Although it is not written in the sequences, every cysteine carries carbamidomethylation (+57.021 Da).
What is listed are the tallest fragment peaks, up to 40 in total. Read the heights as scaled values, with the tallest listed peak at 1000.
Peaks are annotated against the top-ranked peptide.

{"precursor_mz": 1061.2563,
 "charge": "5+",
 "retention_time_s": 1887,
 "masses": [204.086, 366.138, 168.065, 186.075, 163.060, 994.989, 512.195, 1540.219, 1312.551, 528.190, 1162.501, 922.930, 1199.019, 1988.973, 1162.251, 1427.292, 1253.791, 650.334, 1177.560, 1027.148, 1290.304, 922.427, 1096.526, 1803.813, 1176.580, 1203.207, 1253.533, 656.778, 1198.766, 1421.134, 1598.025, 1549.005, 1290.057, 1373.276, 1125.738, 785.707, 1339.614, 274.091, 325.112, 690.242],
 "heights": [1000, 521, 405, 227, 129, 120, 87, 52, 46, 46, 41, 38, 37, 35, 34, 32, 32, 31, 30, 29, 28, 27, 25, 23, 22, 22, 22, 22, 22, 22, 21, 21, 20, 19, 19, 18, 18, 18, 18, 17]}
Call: unassigned

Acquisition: Proteolytic enzyme: trypsin. Fragmentation used: HCD.